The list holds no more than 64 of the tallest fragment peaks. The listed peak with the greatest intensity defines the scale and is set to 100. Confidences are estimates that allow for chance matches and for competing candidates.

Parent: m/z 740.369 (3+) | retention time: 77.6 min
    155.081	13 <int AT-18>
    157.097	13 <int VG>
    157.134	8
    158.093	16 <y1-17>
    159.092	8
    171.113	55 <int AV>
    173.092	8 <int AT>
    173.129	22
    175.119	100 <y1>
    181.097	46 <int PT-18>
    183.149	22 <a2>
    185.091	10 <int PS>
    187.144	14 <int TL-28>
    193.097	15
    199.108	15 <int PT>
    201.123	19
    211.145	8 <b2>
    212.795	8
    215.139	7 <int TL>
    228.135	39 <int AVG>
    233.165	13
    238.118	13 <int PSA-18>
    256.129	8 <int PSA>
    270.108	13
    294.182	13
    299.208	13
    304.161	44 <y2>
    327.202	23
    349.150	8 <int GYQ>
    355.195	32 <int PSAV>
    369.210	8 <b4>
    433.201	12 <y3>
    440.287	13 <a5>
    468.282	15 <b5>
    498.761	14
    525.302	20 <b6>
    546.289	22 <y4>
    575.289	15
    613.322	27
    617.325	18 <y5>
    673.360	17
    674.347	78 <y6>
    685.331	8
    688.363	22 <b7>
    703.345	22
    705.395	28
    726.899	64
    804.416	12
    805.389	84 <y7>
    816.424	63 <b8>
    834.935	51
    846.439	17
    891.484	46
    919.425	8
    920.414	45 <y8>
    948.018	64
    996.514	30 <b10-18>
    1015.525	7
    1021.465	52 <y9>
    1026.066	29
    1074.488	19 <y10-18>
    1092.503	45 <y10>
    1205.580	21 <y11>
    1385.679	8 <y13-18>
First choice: IPSAVGYQPTLATDMGALQ(+0.98)ER (99%)
Monoisotopic mass: 2218.0940 Da
Matched intensity: 64%
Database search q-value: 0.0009
Residues whose order the peaks leave open: I1-P2, S3-A4, P9-T10

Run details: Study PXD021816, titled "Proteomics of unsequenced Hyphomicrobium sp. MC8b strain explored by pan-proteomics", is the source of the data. Sample: Hyphomicrobium sp. MC8b. Sample conditions: strain: MC8b; material: cells; medium: mineral minimal medium; time: exponential phase; genome: PRJEB40967. Proteins were cut into peptides with trypsin. Measured on Q Exactive HF.